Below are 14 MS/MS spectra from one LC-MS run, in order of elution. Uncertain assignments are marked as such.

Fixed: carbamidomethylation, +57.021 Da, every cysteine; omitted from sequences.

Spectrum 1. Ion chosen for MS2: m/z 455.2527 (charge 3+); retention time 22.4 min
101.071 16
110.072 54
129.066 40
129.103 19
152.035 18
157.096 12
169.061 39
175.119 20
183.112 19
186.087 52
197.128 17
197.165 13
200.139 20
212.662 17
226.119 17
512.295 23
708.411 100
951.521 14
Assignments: imm(Q) = 101.071, imm(H) = 110.072, VG-CO internal = 129.103, VG internal = 157.096, b2-NH3+ = 169.061, y1+ = 175.119, b2+ = 186.087, VP internal = 197.128, y4+ = 512.295, y6+ = 708.411, y9+ = 951.521
Top hit: GQQVGSVPVHSLR [strong]
Share of listed intensity explained: 72%

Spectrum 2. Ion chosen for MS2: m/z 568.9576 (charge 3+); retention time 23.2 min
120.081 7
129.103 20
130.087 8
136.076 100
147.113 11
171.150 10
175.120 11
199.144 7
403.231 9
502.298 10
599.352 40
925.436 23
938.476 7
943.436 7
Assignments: imm(Y) = 136.076, VV-CO internal = 171.150, y1+ = 175.120, VV internal = 199.144, y3+ = 403.231, y4+ = 502.298, y5+ = 599.352, b9-H2O+ = 925.436, b9+ = 943.436
Top hit: EATSRPATEYPVVER [strong]
Share of listed intensity explained: 81%

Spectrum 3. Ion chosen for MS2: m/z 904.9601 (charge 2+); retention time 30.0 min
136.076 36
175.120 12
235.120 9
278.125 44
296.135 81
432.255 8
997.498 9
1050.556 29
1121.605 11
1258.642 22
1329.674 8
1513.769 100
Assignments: imm(Y) = 136.076, y1+ = 175.120, HP internal = 235.120, b3-H2O+ = 278.125, b3+ = 296.135, y4+ = 432.255, y9+ = 1050.556, y10+ = 1121.605, y11+ = 1258.642, y12+ = 1329.674, y14+ = 1513.769
Top hit: SAHPSAHALNYVEAVSR [strong]
Share of listed intensity explained: 97%

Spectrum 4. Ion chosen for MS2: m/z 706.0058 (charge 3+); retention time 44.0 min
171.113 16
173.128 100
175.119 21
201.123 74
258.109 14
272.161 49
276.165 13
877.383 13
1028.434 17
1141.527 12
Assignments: VA internal = 171.113, a2+ = 173.128, y1+ = 175.119, b2+ = 201.123, AGE internal = 258.109, b3+ = 272.161, y10+ = 1028.434, y11+ = 1141.527
Top hit: TVAVLGAM(ox)SELGESAGEAHDR [strong]
Share of listed intensity explained: 92%

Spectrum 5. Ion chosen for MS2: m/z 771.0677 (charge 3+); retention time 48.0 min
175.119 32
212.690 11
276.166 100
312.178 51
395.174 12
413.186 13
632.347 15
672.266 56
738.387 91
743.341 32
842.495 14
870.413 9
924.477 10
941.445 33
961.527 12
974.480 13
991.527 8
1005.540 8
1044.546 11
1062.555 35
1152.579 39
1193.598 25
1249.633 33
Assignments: y1+ = 175.119, y2+ = 276.166, PPMS internal = 413.186, y6+ = 738.387, b10+ = 991.527, b11-H2O+ = 1044.546, b11+ = 1062.555, y10+ = 1152.579, y11+ = 1249.633
Top hit: AKVYSQASVGAPPMSVPHLDTR [strong]
Share of listed intensity explained: 55%

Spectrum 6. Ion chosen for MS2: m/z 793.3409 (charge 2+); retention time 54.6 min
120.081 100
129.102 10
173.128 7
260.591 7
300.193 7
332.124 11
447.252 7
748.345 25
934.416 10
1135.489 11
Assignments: imm(F) = 120.081, y1-H2O+ = 129.102, b3-H2O+ = 332.124, y7+ = 748.345, y8+ = 934.416, y10+ = 1135.489
Top hit: DSFTSNWSDDGQVK [weak]

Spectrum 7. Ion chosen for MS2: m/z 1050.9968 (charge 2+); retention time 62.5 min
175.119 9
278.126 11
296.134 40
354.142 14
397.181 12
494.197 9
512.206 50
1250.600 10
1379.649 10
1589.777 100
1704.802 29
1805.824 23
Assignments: y1+ = 175.119, b3-H2O+ = 278.126, b3+ = 296.134, HTD internal = 354.142, b4+ = 397.181, b5-H2O+ = 494.197, b5+ = 512.206, y10+ = 1250.600, y11+ = 1379.649, y13+ = 1589.777, y14+ = 1704.802, y15+ = 1805.824
Top hit: SAHTDPIETLTTEQSWER [strong]
Share of listed intensity explained: 100%

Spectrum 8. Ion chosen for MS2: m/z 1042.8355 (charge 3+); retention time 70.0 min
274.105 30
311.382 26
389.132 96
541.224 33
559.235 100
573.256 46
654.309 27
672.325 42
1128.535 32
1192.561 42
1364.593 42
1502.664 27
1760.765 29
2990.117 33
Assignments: DGT internal = 274.105, DGTD internal = 389.132, b6+ = 573.256, y13++ = 654.309, b7+ = 672.325, y12+ = 1192.561, y14+ = 1364.593, y17+ = 1760.765
Top hit: AIDGTDVPVVAQSICVHGDSPGSVAM(ox)AAETR [weak]

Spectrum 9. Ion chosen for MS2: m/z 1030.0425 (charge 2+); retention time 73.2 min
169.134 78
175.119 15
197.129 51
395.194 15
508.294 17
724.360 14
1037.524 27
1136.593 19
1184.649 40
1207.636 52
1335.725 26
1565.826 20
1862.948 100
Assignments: a2+ = 169.134, y1+ = 175.119, b2+ = 197.129, PPAE internal = 395.194, y4+ = 508.294, b7+ = 724.360, y9+ = 1037.524, y10+ = 1136.593, y11+ = 1207.636, y12+ = 1335.725, y14+ = 1565.826, y17+ = 1862.948
Top hit: VPPAETEKAVSEALEIGYR [strong]
Share of listed intensity explained: 92%

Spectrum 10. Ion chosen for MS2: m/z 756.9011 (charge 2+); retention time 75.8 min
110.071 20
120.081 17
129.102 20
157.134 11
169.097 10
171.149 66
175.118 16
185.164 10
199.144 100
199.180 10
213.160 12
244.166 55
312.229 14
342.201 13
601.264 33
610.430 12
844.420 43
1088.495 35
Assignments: y1-H2O+ = 129.102, a2+ = 171.149, VL-CO internal = 185.164, b2+ = 199.144, VL internal = 213.160, y2+ = 244.166, b3+ = 312.229, LLD internal = 342.201, PSMGLD internal = 601.264, y8+ = 844.420, y10+ = 1088.495
Top hit: VVLLDEPSMGLDPK [strong]
Share of listed intensity explained: 80%

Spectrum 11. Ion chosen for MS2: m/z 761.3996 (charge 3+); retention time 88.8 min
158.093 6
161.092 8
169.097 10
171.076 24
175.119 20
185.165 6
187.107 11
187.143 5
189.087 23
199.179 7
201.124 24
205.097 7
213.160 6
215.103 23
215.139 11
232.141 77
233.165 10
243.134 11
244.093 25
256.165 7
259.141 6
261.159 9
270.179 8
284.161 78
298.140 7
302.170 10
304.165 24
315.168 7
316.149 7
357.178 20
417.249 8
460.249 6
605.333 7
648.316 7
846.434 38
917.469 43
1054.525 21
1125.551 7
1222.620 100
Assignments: y1-NH3+ = 158.093, a2+ = 161.092, PA internal = 169.097, b2-H2O+ = 171.076, y1+ = 175.119, VL-CO internal = 185.165, DV-CO internal = 187.107, TL-CO internal = 187.143, b2+ = 189.087, TV internal = 201.124, FG internal = 205.097, VL internal = 213.160, DV internal = 215.103, TL internal = 215.139, y2+ = 232.141, LF-CO internal = 233.165, EL internal = 243.134, AGD internal = 244.093, LF internal = 261.159, GVL internal = 270.179, b3-H2O+ = 284.161, b3+ = 302.170, FGV internal = 304.165, LAGD internal = 357.178, LFGV internal = 417.249, y4+ = 460.249, b6+ = 605.333, y8+ = 846.434, y9+ = 917.469, y10+ = 1054.525, y11+ = 1125.551, y12+ = 1222.620
Top hit: STLFGVLAGDVPAHAGTVELDGR [very strong]
Share of listed intensity explained: 94%

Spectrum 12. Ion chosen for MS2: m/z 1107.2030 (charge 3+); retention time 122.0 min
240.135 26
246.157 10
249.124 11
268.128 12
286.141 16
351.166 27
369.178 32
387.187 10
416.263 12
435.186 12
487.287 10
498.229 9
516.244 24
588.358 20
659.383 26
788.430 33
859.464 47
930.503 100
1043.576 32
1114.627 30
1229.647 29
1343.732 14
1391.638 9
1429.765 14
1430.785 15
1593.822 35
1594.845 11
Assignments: y2+ = 246.157, TF internal = 249.124, b3-H2O+ = 268.128, b3+ = 286.141, b4-H2O+ = 369.178, b4+ = 387.187, y4+ = 416.263, TFAD internal = 435.186, b5-H2O+ = 516.244, y6+ = 588.358, y7+ = 659.383, y8+ = 788.430, y9+ = 859.464, y10+ = 930.503, y11+ = 1043.576, y12+ = 1114.627, y13+ = 1229.647, y15+ = 1429.765
Top hit: EGVTFADGSTFGSEDVKYSLDAIAAEATAAVAR [strong]
Share of listed intensity explained: 75%

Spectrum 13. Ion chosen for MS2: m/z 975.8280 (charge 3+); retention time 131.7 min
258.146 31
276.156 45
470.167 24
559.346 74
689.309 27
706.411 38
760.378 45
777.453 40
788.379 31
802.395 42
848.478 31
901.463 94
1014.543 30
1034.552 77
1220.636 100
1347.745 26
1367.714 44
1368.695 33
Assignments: y2-H2O+ = 258.146, y2+ = 276.156, y5+ = 559.346, b6+ = 689.309, y6+ = 706.411, y7+ = 777.453, b7+ = 802.395, y8+ = 848.478, b8+ = 901.463, b9+ = 1014.543, y10+ = 1034.552, y11+ = 1220.636, y12+ = 1367.714, b14-H2O+ = 1368.695
Top hit: LPEGYEIVLGNGGSTAFWDAAAFGLIEK [strong]
Share of listed intensity explained: 85%

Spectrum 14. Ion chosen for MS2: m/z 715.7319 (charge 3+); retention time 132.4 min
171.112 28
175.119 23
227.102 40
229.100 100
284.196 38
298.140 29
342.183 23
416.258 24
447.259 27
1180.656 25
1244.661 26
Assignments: b2+ = 171.112, y1+ = 175.119, PE internal = 227.102, PM internal = 229.100, b3+ = 284.196, PEA internal = 298.140, LPM internal = 342.183, y4+ = 416.258, b4+ = 447.259, y12+ = 1244.661
Top hit: VAIYLPMIPEAIASM(ox)LAVAR [moderate]; alternatively VALYLPMIPEAIASM(ox)LAVAR [very weak]
Mass alone cannot separate the I and L versions.

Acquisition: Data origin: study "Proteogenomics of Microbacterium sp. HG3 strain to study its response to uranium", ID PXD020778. Biological source: Microbacterium sp. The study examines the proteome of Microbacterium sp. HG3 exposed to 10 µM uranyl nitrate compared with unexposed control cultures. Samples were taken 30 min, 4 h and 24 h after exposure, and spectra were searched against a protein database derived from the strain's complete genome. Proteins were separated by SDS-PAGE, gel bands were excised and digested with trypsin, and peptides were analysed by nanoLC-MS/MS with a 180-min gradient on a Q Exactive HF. Conditions of this sample: strain: HG3. The peptides come from proteins digested with trypsin. Measurements were performed with Q Exactive HF as the instrument.